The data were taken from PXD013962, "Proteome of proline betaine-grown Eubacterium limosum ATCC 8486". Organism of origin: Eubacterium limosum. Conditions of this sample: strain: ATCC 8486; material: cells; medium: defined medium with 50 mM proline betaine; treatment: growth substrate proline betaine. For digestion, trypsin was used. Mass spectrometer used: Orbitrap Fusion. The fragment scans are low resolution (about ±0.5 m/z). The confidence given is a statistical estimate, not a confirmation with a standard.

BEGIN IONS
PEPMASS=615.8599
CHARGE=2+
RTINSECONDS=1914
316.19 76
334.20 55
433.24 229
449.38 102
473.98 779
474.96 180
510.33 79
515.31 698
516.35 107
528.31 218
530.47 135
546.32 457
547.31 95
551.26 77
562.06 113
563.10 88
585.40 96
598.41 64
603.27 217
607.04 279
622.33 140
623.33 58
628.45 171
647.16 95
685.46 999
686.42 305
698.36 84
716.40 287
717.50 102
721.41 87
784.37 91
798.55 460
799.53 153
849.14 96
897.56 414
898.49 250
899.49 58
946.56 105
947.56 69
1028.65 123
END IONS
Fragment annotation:
515.31	y5
628.45	y6 +I
685.46	y7 +G
798.55	y8 +L
897.56	y9 +V
449.38	y9 2+
1028.65	y10 +M
334.20	b3 +TTM
433.24	b4 +V
546.32	b5 +L
603.27	b6 +G
716.40	b7 +I
316.19	b3-H2O
528.31	b5-H2O
585.40	b6-H2O
698.36	b7-H2O
607.04	parent-H2O 2+
516.35	y5 iso1
547.31	b5 iso1
686.42	y7 iso1
717.50	b7 iso1
799.53	y8 iso1
898.49	y9 iso1
Top hit: TTMVLGIPLSAK
Assignment confidence: 99%
PTMs: none; Precursor error: -0.1 ppm; Share of listed intensity explained: 72%; Observed mass: 1229.705 Da